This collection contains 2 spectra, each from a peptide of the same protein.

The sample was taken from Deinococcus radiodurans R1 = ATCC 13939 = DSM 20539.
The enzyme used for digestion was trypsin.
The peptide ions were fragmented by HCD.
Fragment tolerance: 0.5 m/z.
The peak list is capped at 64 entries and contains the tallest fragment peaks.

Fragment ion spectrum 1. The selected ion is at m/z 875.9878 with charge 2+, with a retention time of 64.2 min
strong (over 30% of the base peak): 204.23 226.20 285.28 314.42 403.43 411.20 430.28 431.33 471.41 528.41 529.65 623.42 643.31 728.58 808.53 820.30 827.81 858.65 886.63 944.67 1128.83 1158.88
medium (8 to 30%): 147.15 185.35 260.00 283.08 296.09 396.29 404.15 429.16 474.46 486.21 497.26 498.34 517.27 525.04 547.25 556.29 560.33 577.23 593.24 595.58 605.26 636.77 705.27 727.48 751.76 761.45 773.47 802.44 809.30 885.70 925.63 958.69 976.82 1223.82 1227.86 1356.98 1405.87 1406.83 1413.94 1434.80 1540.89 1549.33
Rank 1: LPQGQVLASETVGPAVGK (almost certain)
Peak identities: {"y1": 147.15, "y2": 204.23, "y3-H2O": 285.28, "b4": 396.29, "y5": 471.41, "y6": 528.41, "b6": 623.42, "y8": 728.58, "y10": 944.67, "y12": 1128.83, "b12": 1223.82, "y13": 1227.86, "y16": 1540.89}

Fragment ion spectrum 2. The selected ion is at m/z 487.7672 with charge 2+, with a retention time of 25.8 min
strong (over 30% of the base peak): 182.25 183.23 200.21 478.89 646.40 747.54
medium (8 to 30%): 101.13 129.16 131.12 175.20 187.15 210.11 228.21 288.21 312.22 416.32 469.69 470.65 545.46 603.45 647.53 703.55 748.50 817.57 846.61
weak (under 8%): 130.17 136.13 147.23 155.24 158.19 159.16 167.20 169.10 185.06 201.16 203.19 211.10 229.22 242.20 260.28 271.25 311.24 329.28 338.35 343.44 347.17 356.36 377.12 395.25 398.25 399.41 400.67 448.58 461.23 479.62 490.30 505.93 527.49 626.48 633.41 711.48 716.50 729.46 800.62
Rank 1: QVTTEQLR (almost certain)
Peak identities: {"a1": 101.13, "y1-NH3": 158.19, "y1": 175.20, "a2": 200.21, "b2-H2O": 210.11, "b2": 228.21, "y2-NH3": 271.25, "y2": 288.21, "b3-H2O": 311.24, "b3-NH3": 312.22, "b3": 329.28, "y3-H2O": 398.25, "y3": 416.32, "p-H2O++": 478.89, "y4": 545.46, "y5": 646.40, "y5 iso1": 647.53, "y6-H2O": 729.46, "y6": 747.54, "y6 iso1": 748.50, "b7": 800.62, "y7": 846.61}

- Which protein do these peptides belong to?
  Multifunctional fusion protein (secD, Q9RTE3).

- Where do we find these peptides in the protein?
  QVTTEQLR (516-523), LPQGQVLASETVGPAVGK (576-593).

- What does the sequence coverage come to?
  26 of its 768 residues (3%).